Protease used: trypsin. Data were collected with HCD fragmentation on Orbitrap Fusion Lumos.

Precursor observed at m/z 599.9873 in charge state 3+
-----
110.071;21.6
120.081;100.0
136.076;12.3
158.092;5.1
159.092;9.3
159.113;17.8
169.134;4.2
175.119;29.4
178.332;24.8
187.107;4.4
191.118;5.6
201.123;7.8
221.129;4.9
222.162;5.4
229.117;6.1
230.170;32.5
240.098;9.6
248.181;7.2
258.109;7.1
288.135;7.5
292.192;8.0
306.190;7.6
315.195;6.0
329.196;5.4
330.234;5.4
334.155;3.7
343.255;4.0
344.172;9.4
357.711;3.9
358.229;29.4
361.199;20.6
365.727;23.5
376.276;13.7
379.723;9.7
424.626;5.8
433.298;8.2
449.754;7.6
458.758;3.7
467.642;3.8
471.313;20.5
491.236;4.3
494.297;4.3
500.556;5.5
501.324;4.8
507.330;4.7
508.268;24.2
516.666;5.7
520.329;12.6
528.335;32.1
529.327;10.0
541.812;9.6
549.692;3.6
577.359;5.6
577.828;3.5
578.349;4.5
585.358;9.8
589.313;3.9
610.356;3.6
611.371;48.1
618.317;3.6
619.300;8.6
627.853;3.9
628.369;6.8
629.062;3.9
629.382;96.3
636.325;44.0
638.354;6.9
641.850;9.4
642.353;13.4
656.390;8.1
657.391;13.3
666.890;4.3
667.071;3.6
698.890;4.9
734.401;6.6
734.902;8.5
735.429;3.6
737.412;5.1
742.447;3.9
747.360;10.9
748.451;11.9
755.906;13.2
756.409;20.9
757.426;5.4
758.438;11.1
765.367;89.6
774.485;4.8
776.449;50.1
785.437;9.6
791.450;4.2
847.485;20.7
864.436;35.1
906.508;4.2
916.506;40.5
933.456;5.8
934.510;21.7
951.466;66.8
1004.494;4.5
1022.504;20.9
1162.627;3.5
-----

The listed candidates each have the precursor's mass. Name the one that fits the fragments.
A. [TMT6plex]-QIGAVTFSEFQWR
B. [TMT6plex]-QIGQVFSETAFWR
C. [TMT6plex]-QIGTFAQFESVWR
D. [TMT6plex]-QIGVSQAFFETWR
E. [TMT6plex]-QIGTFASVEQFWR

(E)
Ion types: b and y; matched: 8 for A, 7 for B, 10 for C, 5 for D and 16 for E.

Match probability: 0.99
Fragment ions: F immonium (120.081) | y1-NH3 (158.092) | W immonium (159.092) | int SV-CO (159.113) | y1 (175.119) | int SV (187.107) | int VE-CO (201.123) | int VE (229.117) | whole tag (230.170) | int EQ-H2O (240.098) | int EQ (258.109) | a1 (330.234) | int FW (334.155) | y2-NH3 (344.172) | b1 (358.229) | y2 (361.199) | b2 (471.313) | y3-NH3 (491.236) | y3 (508.268) | b3 (528.335) | b4-H2O (611.371) | y4-H2O (618.317) | y4-NH3 (619.300) | b4 (629.382) | y4 (636.325) | y5-H2O (747.360) | a5 (748.451) | b5-H2O (758.438) | y5 (765.367) | b5 (776.449) | b6 (847.485) | y6 (864.436) | b7-H2O (916.506) | y7-H2O (933.456) | b7 (934.510) | y7 (951.466) | y8-H2O (1004.494) | y8 (1022.504) | b9 (1162.627)